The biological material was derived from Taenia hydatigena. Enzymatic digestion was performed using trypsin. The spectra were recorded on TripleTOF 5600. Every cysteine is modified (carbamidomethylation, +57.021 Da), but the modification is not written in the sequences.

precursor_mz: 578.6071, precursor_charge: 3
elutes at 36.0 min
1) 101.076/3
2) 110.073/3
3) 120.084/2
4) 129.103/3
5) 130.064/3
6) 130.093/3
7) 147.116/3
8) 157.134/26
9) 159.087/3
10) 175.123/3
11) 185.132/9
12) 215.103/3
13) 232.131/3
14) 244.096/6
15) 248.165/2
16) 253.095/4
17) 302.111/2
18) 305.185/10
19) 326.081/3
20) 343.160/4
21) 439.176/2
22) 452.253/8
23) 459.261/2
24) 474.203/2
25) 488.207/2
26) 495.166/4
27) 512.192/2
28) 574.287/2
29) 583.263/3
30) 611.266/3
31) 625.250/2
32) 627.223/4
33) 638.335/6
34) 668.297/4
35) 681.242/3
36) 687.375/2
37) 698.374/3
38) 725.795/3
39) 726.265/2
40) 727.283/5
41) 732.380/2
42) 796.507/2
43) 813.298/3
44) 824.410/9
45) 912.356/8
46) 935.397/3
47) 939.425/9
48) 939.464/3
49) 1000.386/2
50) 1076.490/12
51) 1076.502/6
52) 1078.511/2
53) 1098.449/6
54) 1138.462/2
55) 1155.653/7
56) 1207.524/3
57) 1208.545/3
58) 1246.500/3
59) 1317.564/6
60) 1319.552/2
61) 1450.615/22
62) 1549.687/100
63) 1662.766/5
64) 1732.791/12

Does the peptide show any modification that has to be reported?
No modifications to list.

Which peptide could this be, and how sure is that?
AIVDQMHDWWFGTK (99%)

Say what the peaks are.
110.073 = imm. H, 120.084 = imm. F, 129.103 = y1-H2O+, 147.116 = y1+, 157.134 = a2+, 215.103 = int VD, 248.165 = y2+, 253.095 = int HD, 302.111 = int DW, 305.185 = y3+, 343.160 = int VDQ, 452.253 = y4+, 474.203 = int VDQM, 512.192 = int DQMH, 625.250 = int HDWW, 638.335 = y5+, 668.297 = y10++, 824.410 = y6+, 939.425 = y7+, 1076.490 = y8+, 1207.524 = y9+, 1317.564 = y10-H2O+, 1450.615 = y11+, 1549.687 = y12+, 1662.766 = y13+

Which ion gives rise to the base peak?
m/z 1549.687, ion y12+, the last 12 residues (VDQMHDWWFGTK), charge 1+.

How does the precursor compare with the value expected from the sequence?
The theoretical m/z is 578.6083, which gives an error of -2.1 ppm.

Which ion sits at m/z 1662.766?
m/z 1662.766: y13+, the last 13 residues (IVDQMHDWWFGTK), charge 1+.